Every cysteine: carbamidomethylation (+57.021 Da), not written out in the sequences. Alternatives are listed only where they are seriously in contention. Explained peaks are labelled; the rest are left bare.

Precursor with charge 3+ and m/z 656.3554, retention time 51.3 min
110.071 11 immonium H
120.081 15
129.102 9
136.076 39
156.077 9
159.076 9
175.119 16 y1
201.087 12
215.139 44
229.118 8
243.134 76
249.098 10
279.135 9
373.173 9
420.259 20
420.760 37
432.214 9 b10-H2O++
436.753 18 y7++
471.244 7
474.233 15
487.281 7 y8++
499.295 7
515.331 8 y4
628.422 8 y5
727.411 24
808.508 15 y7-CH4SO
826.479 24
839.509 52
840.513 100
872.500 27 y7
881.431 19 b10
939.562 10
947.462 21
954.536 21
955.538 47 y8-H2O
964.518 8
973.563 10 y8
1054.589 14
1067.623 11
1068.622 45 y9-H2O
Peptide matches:
* HVGMIAGGTGITPM(+15.99)LQLVR (very likely, 90%)
Formula: C85H147N25O24S2 | Monoisotopic mass: 1966.0492 Da | Explained intensity: 28% | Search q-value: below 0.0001

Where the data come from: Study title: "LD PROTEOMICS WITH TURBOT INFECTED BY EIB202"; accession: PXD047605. Source species: Scophthalmus maximus. Turbot were injected intraperitoneally with PBS, live Edwardsiella piscicida EIB202, or inactivated EIB202 to test how immune stimulation changes the liver lipid droplet proteome. Liver lipid droplets were isolated 48 hours after injection and analysed by label-free quantitative proteomics. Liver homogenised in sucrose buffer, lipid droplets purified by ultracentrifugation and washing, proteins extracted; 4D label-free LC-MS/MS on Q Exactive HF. Sample conditions: material: liver lipid droplets; time: 48 hours post-injection; treatment: PBS injection (control). Digestion enzyme: trypsin. Instrument = Q Exactive HF; fragmentation = HCD.